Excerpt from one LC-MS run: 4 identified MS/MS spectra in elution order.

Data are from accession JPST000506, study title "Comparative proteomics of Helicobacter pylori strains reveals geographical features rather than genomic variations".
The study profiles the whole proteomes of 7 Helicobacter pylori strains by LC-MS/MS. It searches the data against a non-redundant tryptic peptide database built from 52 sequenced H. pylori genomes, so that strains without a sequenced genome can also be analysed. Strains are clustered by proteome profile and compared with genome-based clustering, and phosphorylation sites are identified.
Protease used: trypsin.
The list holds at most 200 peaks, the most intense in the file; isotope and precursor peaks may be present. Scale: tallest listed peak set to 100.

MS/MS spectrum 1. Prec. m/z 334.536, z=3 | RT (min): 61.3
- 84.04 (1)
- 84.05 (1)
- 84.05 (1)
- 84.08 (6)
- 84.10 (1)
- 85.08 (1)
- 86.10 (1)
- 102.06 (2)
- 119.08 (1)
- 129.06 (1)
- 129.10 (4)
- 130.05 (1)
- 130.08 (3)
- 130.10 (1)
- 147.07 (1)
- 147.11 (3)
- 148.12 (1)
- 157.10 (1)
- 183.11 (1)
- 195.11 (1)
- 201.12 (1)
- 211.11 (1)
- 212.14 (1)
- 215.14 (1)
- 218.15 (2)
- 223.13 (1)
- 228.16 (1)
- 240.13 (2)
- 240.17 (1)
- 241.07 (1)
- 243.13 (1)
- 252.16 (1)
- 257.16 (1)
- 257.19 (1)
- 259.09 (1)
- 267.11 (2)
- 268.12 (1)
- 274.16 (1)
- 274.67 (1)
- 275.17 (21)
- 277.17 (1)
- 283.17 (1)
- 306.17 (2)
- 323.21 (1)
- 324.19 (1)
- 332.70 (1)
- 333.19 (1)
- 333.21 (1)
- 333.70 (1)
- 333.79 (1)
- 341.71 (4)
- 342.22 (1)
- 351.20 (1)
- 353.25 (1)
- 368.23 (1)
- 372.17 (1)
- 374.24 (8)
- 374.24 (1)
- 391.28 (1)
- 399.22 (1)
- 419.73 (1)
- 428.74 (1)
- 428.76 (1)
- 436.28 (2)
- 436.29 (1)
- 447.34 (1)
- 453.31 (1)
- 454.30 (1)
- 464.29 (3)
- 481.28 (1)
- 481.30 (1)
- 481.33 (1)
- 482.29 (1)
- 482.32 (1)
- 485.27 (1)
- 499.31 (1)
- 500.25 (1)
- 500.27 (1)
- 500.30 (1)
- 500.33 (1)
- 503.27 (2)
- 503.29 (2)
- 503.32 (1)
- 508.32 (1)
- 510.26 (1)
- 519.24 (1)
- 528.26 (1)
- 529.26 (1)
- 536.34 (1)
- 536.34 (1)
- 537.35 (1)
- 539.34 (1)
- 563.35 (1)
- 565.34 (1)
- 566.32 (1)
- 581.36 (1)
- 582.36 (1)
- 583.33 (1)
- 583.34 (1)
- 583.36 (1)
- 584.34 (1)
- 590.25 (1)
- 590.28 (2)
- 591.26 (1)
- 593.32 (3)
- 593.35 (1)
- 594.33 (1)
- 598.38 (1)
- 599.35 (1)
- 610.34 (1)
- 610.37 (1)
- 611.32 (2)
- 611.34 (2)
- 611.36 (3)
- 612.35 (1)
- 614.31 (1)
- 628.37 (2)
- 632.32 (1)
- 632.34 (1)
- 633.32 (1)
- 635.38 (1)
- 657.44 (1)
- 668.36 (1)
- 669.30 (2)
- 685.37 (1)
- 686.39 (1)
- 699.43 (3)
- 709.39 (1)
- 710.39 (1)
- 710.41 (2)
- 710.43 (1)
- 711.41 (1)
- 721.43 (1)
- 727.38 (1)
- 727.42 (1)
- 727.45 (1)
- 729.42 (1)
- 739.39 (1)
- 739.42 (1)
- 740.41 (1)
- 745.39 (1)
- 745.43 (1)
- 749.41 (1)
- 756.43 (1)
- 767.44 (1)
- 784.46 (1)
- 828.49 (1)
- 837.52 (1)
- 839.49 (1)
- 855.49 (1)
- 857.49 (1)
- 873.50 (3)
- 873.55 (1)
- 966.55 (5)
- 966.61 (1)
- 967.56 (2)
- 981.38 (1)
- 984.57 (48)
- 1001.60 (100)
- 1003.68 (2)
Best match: KKLEEVGAK
ID confidence: almost certain
PTMs: none; Monoisotopic mass: 1000.5917 Da; Neutral mass: 1000.586 Da
Fragment ions: 275.17 (y3); 374.24 (y4); 129.10 (b2++); 873.50 (y8); 147.11 (y1); 130.08 (y1-NH3); 699.43 (a6); 218.15 (y2); 628.37 (b5); 710.41 (b6-NH3); 306.17 (b5-NH3++); 611.34 (b5-NH3); 503.27 (y5); 482.29 (b4-NH3); 485.27 (y5-H2O); 727.42 (b6); 855.49 (b8); 500.27 (internal-KLEE); 353.25 (b3-NH3); 767.44 (b7-NH3); 632.32 (y6); 243.13 (y5-H2O++); 784.46 (b7); 201.12 (y2-NH3); 372.17 (internal-LEE); 419.73 (b8-NH3++); 481.30 (b4-H2O); 610.34 (b5-H2O); 614.31 (y6-H2O); 428.74 (y8-NH3++); 257.19 (b2); 499.31 (b4); 727.38 (y7-H2O); 745.39 (y7); 633.32 (y6 iso1); 148.12 (y1 iso1)

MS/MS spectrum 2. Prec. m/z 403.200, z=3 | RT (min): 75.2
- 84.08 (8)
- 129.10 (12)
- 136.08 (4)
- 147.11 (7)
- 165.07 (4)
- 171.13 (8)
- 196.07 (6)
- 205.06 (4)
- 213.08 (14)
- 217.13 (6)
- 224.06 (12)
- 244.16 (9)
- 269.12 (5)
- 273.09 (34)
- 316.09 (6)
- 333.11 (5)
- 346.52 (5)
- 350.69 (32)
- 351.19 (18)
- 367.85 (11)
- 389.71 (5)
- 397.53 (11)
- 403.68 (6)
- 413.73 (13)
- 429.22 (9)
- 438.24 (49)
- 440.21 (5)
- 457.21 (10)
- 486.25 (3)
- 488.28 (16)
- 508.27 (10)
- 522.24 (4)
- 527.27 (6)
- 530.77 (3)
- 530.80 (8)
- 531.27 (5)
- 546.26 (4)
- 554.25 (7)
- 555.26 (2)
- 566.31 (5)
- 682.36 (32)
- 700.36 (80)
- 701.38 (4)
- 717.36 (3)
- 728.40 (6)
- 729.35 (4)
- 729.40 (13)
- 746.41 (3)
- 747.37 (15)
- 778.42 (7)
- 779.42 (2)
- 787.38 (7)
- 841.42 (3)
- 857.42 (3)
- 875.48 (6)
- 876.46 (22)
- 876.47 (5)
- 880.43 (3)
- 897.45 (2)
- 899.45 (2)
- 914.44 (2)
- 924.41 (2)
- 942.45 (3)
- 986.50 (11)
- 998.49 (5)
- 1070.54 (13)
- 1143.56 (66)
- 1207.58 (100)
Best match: M[Oxidation]GQPNRPTYK
ID confidence: highly likely
PTMs: oxidation on M1; Monoisotopic mass: 1206.5815 Da; Neutral mass: 1206.578 Da
Fragment ions: 438.24 (y7++); 129.10 (y1-H2O); 397.53 (parent-NH3+++); 986.50 (y8-NH3); 508.27 (y4); 778.42 (y6); 147.11 (y1); 875.48 (y7); 269.12 (b3-CH4SO); 389.71 (y6++); 136.08 (Y immonium); 205.06 (b2); 522.24 (b9-H2O++); 880.43 (b8-H2O); 779.42 (y6 iso1)

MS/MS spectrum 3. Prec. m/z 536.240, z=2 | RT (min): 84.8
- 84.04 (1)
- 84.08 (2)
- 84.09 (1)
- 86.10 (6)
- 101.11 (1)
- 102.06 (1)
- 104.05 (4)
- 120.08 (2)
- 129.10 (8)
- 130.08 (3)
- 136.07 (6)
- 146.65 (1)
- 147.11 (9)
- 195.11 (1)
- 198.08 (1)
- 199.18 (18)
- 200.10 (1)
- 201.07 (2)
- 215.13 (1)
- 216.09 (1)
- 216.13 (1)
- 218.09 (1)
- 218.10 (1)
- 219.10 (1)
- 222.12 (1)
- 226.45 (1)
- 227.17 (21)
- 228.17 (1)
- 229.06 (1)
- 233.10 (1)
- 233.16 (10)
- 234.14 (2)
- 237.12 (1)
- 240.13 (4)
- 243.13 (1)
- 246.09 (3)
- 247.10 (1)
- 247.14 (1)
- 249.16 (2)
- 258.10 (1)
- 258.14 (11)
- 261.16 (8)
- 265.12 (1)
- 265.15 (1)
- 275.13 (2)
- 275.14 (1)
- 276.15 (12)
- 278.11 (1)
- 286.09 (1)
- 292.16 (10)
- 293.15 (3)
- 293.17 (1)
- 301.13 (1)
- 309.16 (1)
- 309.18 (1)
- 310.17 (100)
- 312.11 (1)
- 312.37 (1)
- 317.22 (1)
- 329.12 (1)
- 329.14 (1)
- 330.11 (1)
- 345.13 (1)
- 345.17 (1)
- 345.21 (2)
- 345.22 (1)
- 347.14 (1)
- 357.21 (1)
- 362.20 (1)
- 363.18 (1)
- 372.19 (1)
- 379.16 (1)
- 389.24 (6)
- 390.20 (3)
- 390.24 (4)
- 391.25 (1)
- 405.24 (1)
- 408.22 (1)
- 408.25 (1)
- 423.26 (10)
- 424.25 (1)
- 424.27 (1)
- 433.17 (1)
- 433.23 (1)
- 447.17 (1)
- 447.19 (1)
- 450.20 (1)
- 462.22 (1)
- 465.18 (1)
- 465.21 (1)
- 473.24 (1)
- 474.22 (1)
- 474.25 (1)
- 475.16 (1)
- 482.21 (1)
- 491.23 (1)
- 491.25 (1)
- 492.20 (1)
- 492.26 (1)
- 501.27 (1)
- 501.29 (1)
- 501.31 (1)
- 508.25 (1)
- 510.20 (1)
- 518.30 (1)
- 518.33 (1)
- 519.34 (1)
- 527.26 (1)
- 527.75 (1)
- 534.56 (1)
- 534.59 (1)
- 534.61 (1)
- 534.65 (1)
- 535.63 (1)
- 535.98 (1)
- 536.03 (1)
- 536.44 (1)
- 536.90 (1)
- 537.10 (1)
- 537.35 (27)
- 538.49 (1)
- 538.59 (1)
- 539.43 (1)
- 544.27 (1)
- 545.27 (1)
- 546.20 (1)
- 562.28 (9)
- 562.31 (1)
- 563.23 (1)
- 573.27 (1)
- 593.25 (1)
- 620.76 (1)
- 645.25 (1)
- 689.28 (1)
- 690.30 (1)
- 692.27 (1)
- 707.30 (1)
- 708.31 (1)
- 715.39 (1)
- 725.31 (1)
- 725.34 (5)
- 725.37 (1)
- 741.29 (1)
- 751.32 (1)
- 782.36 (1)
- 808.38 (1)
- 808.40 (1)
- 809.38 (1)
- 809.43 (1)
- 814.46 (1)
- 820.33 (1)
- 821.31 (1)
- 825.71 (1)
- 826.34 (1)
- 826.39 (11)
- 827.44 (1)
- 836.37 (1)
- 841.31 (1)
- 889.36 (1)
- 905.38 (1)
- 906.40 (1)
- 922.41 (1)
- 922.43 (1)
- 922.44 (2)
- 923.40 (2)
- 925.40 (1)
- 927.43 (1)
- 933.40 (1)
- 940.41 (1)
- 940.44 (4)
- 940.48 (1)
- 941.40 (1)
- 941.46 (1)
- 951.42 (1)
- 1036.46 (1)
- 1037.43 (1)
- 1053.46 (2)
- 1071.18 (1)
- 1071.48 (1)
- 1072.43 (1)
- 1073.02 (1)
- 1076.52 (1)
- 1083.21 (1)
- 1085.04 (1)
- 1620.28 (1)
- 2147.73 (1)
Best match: MNTYAQESK
ID confidence: almost certain
PTMs: none; Monoisotopic mass: 1070.4703 Da; Neutral mass: 1070.465 Da
Fragment ions: 826.39 (y7); 147.11 (y1); 562.28 (y5); 129.10 (y1-H2O); 136.07 (Y immonium); 725.34 (y6); 940.44 (y8); 104.05 (M immonium); 246.09 (b2); 130.08 (y1-NH3); 84.08 (K-NH3 immonium); 234.14 (y2); 923.40 (y8-NH3); 922.44 (y8-H2O); 347.14 (b3); 345.17 (y3-H2O); 363.18 (y3); 229.06 (b2-NH3); 237.12 (y4-H2O++); 474.22 (y4-NH3); 491.25 (y4); 808.38 (y7-H2O); 473.24 (y4-H2O); 492.20 (internal-YAQE); 450.20 (internal-NTYA); 330.11 (b3-NH3); 708.31 (y6-NH3); 84.04 (E-H2O immonium); 216.13 (y2-H2O); 329.12 (b3-H2O); 809.38 (y7-H2O iso1); 101.11 (K immonium); 218.09 (a2); 345.13 (internal-QES); 692.27 (b6-NH3); 510.20 (b4); 563.23 (b5-H2O); 492.26 (y4 iso1); 821.31 (b7-NH3); 544.27 (y5-H2O); 820.33 (b7-H2O)

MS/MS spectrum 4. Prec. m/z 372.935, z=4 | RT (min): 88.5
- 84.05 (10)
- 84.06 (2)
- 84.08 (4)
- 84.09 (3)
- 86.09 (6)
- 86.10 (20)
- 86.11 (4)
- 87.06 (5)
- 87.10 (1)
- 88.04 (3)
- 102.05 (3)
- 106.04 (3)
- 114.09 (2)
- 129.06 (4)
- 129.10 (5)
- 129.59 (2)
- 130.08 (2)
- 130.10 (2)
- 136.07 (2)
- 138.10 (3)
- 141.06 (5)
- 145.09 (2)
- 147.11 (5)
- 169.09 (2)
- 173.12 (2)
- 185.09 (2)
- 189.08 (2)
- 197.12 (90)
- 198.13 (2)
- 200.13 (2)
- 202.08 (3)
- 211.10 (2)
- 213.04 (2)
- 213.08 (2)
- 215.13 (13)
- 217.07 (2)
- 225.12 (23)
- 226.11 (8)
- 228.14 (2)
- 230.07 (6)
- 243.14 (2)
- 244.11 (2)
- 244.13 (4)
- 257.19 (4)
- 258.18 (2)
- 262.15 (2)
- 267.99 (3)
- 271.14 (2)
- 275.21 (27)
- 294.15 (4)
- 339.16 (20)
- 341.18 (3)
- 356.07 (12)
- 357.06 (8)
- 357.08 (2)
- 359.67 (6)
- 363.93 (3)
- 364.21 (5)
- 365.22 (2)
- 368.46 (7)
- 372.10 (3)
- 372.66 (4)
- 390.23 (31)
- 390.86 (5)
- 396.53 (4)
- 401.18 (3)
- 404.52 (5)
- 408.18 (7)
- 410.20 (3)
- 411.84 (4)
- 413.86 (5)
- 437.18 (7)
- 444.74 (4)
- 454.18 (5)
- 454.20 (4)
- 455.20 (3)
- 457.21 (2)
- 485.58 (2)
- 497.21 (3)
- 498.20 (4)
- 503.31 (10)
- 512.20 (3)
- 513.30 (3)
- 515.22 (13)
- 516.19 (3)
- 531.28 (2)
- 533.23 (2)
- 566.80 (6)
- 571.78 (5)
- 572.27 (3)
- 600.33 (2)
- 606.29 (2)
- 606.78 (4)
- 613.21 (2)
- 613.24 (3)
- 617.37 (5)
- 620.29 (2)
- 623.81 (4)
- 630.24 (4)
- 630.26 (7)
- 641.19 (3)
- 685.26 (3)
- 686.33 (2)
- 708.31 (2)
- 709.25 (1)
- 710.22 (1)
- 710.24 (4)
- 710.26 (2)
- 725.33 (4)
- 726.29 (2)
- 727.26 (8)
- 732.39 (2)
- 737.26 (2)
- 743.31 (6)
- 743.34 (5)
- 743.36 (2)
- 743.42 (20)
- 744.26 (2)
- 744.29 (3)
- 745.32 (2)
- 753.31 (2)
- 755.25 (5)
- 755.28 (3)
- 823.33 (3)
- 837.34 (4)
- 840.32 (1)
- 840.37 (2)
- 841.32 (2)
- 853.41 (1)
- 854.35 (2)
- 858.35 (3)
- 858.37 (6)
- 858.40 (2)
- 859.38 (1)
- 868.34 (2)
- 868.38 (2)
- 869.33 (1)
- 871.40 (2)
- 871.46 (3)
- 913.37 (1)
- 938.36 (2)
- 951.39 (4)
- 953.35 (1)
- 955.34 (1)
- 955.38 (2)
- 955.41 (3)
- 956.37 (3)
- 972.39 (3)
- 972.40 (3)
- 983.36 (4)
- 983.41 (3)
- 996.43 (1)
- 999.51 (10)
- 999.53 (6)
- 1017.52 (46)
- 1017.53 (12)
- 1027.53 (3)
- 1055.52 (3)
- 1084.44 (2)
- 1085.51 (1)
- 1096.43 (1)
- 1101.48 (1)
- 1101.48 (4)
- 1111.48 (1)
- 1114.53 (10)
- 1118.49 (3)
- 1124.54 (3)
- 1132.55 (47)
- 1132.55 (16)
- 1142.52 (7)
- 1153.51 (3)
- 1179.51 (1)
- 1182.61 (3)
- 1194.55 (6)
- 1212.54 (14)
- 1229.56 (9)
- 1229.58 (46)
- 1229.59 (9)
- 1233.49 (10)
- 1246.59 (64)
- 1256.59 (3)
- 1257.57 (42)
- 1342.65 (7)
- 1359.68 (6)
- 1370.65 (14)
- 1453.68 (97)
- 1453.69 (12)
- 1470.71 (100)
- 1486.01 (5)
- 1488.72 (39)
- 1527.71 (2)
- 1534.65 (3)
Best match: ELNDERDNIDKK
ID confidence: almost certain
PTMs: none; Monoisotopic mass: 1487.7216 Da; Neutral mass: 1487.711 Da
Fragment ions: 1246.59 (y10); 1229.58 (y10-NH3); 1488.72 (parent); 390.23 (y3); 275.21 (y2); 225.12 (b2-H2O); 86.10 (L/I immonium); 339.16 (b3-H2O); 1132.55 (y9); 515.22 (internal-NDER); 215.13 (a2); 1017.53 (y8); 1114.53 (y9-H2O); 84.05 (E-H2O immonium); 503.31 (y4); 1342.65 (y11-NH3); 1359.68 (y11); 999.53 (y8-H2O); 129.10 (y1-H2O); 617.37 (y5); 84.08 (K-NH3 immonium); 257.19 (y2-H2O); 444.74 (y7++); 454.20 (b4-H2O); 623.81 (y10++); 138.10 (y2++); 871.46 (y7-NH3); 88.04 (D immonium); 102.05 (a1); 600.33 (y5-NH3); 129.59 (y2-NH3++); 732.39 (y6); 258.18 (y2-NH3); 854.35 (b7-H2O); 87.10 (L/I immonium iso1)